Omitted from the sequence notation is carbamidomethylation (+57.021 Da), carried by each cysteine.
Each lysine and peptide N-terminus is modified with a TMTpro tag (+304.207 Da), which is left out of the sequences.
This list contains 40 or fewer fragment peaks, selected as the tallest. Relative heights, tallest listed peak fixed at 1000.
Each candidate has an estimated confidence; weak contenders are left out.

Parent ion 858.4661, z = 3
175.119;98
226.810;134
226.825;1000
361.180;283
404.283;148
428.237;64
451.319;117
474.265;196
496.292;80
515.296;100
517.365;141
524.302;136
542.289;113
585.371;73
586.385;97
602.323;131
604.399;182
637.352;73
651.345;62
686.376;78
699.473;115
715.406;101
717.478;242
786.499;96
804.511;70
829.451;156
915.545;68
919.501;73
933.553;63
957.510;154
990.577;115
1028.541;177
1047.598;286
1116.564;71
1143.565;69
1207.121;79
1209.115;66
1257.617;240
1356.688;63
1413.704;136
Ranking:
  VISISEGGLGVNDAQNLQIGER [confident, 99%]
Theoretical neutral mass: 2572.3781 Da | Intensity explained: 60% | Cleavages seen: 20 of 21 | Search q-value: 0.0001 | Protein match: PilZ domain-containing protein (Bd1996, Q6MLL2) | Position in protein: 152-173 | Precursor neutral mass: 2572.376 Da | Stretches of unproven order: G20-E21
Fragment assignments:
1047.598 → b8
361.180 → y3
717.478 → b4
1257.617 → y11
474.265 → y4
604.399 → b3
1028.541 → y9
829.451 → y7
957.510 → y8
404.283 → b1
517.365 → b2
1413.704 → y13
602.323 → y5
699.473 → b4-H2O
990.577 → b7
715.406 → y6
175.119 → y1
586.385 → b3-H2O
786.499 → b5-H2O
804.511 → b5
1143.565 → y10
915.545 → b6-H2O
933.553 → b6
1356.688 → y12

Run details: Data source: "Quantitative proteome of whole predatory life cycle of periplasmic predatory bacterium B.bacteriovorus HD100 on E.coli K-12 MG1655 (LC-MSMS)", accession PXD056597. Sampled organism(s): Bdellovibrio bacteriovorus HD100. Sample details: strain: HD100 and K-12 MG1655; material: cell pellet; genotype: wild type; medium: Ca/HEPES buffer. The sample was digested using trypsin. Run on Orbitrap Fusion Lumos.